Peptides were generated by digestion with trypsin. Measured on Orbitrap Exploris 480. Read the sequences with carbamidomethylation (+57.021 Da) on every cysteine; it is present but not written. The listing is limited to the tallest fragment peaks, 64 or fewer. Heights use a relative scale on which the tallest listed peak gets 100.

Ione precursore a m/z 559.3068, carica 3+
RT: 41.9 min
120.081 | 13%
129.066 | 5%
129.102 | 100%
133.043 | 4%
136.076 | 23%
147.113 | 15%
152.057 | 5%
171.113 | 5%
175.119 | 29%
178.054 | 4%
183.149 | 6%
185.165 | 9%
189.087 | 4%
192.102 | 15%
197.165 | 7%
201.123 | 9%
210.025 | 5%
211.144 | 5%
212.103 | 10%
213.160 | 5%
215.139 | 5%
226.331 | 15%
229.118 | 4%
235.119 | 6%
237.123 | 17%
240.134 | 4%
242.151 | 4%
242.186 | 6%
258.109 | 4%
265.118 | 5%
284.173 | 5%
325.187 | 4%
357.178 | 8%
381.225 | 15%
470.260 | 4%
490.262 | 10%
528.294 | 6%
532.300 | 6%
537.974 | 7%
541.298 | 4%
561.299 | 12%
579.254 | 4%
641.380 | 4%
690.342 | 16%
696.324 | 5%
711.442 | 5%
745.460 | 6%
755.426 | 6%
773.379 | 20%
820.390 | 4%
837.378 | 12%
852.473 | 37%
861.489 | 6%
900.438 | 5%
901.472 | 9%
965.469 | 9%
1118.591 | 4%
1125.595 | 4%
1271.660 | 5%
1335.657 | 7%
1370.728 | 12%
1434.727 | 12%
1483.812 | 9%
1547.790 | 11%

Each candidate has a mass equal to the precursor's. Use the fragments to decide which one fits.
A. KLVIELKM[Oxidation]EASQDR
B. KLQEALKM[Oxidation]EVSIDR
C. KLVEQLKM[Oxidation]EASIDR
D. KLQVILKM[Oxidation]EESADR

C, i.e. KLVEQLKM[Oxidation]EASIDR. Matched b and y ions stand at 5 for A, 5 for B, 10 for C and 4 for D.

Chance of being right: 99%
Fragment assignments: y1 at 175.12, y4 at 490.26, y5 at 561.30, y6 at 690.34, y7 at 837.38, y8 at 965.47, y11 at 1335.66, y12 at 1434.73, b2 at 242.19, b6 at 711.44, y4-NH3++ at 237.12, y7-CH4SO at 773.38, y8-CH4SO at 901.47, y11-CH4SO at 1271.66, y12-CH4SO at 1370.73, y13-CH4SO at 1483.81, prec-CH4SO+++ at 537.97, internal-VEQ at 357.18, internal-LVEQ at 470.26